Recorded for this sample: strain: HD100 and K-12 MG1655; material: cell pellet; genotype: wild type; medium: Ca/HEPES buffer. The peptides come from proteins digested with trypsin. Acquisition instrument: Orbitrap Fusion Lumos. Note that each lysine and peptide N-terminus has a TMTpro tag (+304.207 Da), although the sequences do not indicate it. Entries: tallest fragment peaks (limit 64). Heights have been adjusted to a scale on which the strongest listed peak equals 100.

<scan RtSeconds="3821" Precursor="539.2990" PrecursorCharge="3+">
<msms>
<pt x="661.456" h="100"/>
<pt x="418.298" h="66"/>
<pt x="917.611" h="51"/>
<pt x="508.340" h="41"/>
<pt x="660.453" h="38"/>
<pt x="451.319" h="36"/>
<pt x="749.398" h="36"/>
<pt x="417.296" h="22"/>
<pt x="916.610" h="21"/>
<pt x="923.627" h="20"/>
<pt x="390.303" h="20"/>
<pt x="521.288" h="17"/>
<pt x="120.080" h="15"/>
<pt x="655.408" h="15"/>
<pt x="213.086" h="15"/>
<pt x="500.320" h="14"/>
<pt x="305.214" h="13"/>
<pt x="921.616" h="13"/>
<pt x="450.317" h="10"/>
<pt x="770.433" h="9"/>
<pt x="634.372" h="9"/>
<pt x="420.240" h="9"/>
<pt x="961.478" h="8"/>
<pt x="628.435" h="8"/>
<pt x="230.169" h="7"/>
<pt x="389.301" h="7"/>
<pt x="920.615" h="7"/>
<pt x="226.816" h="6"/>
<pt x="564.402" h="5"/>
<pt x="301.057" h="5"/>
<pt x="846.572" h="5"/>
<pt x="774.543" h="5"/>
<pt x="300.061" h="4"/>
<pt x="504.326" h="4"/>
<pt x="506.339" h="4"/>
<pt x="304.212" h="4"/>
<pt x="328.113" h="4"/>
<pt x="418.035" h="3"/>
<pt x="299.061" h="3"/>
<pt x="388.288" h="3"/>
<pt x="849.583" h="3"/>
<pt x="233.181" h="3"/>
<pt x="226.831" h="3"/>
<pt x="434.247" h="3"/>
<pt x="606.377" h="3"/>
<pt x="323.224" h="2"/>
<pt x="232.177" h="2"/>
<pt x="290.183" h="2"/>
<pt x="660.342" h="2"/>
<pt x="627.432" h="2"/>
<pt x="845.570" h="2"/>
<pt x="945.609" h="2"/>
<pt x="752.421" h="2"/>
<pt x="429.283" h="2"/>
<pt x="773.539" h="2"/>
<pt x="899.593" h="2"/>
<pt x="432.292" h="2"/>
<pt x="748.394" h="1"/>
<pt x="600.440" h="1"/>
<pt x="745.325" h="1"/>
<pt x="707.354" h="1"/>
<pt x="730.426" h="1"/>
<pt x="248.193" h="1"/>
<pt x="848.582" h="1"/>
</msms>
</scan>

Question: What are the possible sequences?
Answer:
1) DTLDPDFGK (99%)

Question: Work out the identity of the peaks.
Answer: imm F 120.080, tag ion 305.214, int. DPD 328.113, b1 420.240, y5^2+ 434.247, y1 451.319, y2 508.340, b2 521.288, a3 606.377, b3 634.372, y3 655.408, b4 749.398, y4-H2O 752.421, y4 770.433, b6 961.478

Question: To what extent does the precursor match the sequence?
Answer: The m/z calculates to 539.2990, so the error is +0.1 ppm.

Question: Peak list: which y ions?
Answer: y1, y2, y3, y4 and y5.